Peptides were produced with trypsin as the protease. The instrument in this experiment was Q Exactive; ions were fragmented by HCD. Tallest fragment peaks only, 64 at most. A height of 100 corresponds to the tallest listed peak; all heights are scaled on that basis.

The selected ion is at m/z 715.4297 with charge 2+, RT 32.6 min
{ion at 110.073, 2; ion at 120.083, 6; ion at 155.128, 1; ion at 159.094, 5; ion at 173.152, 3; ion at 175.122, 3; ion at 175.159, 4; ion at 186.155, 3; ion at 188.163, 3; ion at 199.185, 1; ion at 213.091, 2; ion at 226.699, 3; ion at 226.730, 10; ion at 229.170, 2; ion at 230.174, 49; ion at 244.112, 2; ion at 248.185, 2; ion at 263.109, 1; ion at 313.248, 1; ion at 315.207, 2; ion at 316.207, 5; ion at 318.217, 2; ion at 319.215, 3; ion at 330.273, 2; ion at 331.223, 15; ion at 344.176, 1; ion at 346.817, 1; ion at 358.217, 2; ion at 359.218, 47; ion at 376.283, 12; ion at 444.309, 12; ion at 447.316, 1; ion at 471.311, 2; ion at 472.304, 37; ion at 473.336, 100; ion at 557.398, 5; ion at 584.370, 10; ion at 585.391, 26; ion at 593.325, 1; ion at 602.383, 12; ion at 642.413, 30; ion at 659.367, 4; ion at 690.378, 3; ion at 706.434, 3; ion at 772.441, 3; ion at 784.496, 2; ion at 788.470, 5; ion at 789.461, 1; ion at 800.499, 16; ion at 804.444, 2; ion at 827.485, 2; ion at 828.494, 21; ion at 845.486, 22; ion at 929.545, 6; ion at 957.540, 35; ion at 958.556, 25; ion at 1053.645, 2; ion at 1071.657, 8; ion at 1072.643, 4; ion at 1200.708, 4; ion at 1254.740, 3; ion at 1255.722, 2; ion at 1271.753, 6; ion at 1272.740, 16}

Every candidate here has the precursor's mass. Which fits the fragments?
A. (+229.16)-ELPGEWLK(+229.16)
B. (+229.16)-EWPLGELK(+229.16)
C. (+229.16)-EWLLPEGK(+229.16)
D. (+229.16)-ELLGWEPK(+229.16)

D
Tally of matched b and y ions: 5 for A, 3 for B, 4 for C and 12 for D.

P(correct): 99%
Peak annotations: imm. W = 159.094; whole tag = 230.174; internal-GW = 244.112; a(1) = 331.223; b(1) = 359.218; y(1) = 376.283; a(2) = 444.309; b(2) = 472.304; y(2) = 473.336; a(3) = 557.398; y(3)-H2O = 584.370; b(3) = 585.391; y(3) = 602.383; b(4) = 642.413; precursor-H2O(2+) = 706.434; y(4) = 788.470; y(4)+i = 789.461; a(5) = 800.499; b(5) = 828.494; y(5) = 845.486; a(6) = 929.545; b(6) = 957.540; b(6)+i = 958.556; y(7)-H2O = 1053.645; y(7) = 1071.657; y(7)+i = 1072.643